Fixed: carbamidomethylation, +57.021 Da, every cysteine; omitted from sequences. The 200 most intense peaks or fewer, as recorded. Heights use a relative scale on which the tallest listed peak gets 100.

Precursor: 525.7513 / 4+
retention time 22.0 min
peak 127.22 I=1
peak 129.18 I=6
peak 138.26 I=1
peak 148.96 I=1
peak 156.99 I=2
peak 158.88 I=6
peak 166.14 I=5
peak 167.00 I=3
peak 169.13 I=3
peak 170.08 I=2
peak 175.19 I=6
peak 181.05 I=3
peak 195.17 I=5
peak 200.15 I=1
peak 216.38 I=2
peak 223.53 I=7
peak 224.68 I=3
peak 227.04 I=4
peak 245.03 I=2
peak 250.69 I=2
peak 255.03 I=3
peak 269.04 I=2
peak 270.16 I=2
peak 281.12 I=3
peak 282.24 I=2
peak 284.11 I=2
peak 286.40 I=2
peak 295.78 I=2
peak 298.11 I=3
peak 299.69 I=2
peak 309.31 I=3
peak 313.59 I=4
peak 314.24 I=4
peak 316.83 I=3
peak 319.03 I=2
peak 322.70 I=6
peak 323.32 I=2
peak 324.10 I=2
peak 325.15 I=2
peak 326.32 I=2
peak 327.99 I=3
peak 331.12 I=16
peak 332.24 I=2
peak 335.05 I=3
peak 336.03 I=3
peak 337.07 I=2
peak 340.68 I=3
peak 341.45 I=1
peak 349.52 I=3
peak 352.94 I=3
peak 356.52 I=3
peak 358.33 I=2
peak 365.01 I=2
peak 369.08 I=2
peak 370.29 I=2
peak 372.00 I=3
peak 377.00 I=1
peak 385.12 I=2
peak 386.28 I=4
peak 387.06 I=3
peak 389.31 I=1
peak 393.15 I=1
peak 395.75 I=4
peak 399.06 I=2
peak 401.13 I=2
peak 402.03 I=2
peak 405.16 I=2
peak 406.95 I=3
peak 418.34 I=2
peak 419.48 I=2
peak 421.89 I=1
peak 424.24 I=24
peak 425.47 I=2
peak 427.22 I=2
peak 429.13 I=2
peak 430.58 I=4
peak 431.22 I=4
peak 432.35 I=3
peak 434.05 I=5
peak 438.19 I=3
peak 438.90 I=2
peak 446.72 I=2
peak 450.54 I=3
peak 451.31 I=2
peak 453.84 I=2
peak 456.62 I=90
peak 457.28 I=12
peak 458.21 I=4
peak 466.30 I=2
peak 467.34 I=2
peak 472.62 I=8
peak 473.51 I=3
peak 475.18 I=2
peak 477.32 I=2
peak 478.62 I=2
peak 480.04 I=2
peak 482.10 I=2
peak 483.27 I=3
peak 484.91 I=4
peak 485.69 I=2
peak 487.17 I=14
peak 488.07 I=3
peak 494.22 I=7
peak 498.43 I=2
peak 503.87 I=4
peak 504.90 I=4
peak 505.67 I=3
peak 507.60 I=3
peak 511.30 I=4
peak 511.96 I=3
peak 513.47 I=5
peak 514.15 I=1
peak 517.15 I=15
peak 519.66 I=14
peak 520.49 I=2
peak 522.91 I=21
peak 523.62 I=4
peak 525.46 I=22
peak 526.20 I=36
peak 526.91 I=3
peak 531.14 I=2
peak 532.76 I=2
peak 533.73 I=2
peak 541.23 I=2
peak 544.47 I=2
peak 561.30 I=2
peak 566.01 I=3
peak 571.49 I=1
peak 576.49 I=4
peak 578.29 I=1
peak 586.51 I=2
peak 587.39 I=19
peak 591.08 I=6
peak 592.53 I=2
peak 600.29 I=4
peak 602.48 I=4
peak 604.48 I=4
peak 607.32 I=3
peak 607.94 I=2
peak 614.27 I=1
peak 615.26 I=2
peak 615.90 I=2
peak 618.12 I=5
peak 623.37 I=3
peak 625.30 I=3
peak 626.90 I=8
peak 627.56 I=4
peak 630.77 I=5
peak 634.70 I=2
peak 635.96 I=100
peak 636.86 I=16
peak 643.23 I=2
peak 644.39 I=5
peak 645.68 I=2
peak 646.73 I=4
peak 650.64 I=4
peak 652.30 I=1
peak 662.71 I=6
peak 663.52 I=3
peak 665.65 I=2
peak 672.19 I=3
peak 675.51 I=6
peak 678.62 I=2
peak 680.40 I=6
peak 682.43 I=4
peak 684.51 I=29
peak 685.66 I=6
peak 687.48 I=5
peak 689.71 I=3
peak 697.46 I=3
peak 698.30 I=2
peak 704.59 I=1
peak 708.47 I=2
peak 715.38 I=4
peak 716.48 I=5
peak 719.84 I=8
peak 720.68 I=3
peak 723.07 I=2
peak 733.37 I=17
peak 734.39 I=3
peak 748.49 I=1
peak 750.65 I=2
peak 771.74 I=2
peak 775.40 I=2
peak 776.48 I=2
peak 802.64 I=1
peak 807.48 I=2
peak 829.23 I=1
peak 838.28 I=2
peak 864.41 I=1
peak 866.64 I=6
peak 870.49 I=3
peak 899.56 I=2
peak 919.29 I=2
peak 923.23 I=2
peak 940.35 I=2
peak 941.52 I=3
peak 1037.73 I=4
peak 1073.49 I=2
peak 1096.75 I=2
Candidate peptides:
* SKDETTAPPEAPVSEDDRR | almost certain, 99%
Modified residues: none; Precursor error: -0.3 ppm; Cleavages seen: 7 of 18; Order not shown by the fragments: S1-T6, P12-R18
Peak assignments:
  175.19 y1
  487.17 y8^2+
  522.91 y9^2+
  587.39 y10^2+
  635.96 y11^2+
  424.24 y11^3+
  684.51 y12^2+
  456.62 y12^3+
  719.84 y13^2+
  733.37 b7
  626.90 y11-18^2+
  519.66 b10-18^2+
  331.12 y2 or b3
  734.39 b7 13C

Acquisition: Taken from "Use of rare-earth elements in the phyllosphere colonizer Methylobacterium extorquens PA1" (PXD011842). The biological material was derived from Methylorubrum extorquens PA1. Experimental condition: strain: PA1; material: bacterial cells; setting: in planta (Arabidopsis thaliana phyllosphere). Protein cleavage by trypsin. Instrument and fragmentation method: Orbitrap Fusion, HCD. Expect fragment mass errors of up to 0.5 m/z.